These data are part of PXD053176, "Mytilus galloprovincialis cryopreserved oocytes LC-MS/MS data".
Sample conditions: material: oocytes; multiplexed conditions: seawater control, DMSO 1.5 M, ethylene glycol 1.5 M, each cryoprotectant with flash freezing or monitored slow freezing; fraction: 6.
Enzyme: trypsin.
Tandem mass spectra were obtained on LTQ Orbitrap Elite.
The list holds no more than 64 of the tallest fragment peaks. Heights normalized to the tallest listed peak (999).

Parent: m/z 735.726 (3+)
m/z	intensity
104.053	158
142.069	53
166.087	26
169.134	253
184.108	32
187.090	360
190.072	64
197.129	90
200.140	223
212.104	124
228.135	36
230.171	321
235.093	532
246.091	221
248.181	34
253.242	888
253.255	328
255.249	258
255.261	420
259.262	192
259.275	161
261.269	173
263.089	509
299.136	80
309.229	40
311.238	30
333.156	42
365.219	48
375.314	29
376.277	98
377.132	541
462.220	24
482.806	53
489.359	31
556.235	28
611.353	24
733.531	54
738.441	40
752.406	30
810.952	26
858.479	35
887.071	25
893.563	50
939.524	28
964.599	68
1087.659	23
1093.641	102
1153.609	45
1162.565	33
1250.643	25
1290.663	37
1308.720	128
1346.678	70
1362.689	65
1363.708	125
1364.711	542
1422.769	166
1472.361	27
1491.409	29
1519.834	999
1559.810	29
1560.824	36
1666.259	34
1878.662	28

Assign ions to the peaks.
1519.83 y9 | 377.13 b3 | 235.09 a2 | 263.09 b2 | 230.17 whole tag | 1422.77 y8 | 104.05 immonium M | 1308.72 y7 | 1093.64 y5 | 376.28 y1 | 299.14 int. PNS | 964.60 y4 | 733.53 y2 | 482.81 y4^2+ | 893.56 y3 | 858.48 y11^2+ | 556.24 int. PNSQE | 611.35 y6^2+

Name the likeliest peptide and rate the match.
MMNIPVPNSQEAC(cam)K(tmt)K(tmt) (confidence 0.99)

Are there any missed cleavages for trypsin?
1, located after K14.

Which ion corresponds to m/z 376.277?
The ion y1 gives the peak at m/z 376.277; it corresponds to the last residue (K), charge 1+.